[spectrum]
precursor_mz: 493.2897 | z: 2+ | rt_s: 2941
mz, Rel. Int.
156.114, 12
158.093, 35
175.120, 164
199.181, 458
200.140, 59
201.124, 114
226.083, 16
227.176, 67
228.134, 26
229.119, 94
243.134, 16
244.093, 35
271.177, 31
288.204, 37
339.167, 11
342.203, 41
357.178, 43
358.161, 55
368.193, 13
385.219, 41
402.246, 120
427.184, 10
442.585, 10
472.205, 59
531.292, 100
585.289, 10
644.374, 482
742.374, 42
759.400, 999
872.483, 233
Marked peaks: {"175.120": "y1 +R", "288.204": "y2 +I", "402.246": "y3 +N", "531.292": "y4 +E", "644.374": "y5 +L", "759.400": "y6 +D", "872.483": "y7 +I", "227.176": "b2 +II", "342.203": "b3 +D", "158.093": "y1-NH3", "271.177": "y2-NH3", "385.219": "y3-NH3", "742.374": "y6-NH3", "199.181": "a2", "200.140": "NI-CO internal", "201.124": "ID-CO internal", "226.083": "EN-H2O internal", "228.134": "NI internal", "229.119": "ID internal", "243.134": "LE internal", "244.093": "EN internal", "339.167": "LEN-H2O internal", "357.178": "LEN internal", "358.161": "DLE internal", "472.205": "DLEN internal"}
Peptide matches:
- IIDLENIR (tentative, 50%)
- IIDIENIR (tentative, 50%)

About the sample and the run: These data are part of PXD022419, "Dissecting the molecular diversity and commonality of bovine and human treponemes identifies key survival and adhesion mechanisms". The proteins were cleaved with trypsin. Acquisition was done on Q Exactive.